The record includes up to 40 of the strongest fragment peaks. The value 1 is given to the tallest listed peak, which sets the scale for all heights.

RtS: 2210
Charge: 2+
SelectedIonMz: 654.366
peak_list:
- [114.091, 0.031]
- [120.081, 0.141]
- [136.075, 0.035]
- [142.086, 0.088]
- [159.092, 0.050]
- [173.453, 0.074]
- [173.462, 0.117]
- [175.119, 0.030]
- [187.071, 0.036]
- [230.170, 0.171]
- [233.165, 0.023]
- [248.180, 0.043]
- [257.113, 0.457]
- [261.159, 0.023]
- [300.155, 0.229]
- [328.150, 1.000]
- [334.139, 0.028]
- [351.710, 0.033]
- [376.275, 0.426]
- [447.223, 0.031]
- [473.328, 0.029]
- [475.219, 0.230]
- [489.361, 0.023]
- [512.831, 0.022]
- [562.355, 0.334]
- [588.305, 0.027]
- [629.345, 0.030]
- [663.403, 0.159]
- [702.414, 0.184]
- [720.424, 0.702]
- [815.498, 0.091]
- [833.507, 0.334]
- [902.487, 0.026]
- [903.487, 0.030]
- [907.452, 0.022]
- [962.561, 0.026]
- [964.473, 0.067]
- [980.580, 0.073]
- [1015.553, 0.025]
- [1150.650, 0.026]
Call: (+42.01)-VDAFLGTWK(+229.16), probability 99%
Modifications: acetylation on the N-terminus and a TMT 6/10/11-plex tag on K9
Molecular formula: C60[13C]4H95N12[15N]O16
Calculated mass: 1306.7124 Da
Share of listed intensity explained: 89%
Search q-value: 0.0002
Explained peaks: a1 at 114.09; immonium F at 120.08; b1 at 142.09; immonium W at 159.09; int. DA at 187.07; tag ion at 230.17; int. FL-CO at 233.17; b2 at 257.11; int. FL at 261.16; a3 at 300.16; b3 at 328.15; int. DAF at 334.14; y4-H2O 2+ at 351.71; y1 at 376.28; a4 at 447.22; b4 at 475.22; y2 at 562.36; b5 at 588.31; y3 at 663.40; y4-H2O at 702.41; y4 at 720.42; y5-H2O at 815.50; y5 at 833.51; y6-H2O at 962.56; y6 at 980.58

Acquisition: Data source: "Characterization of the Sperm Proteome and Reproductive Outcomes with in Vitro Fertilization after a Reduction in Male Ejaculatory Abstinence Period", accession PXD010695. Sample species: Homo sapiens. Conditions of this sample: material: sperm from semen; clinical group: normal. The proteins were cleaved with trypsin. Spectra were acquired by HCD fragmentation; the instrument was Orbitrap Fusion.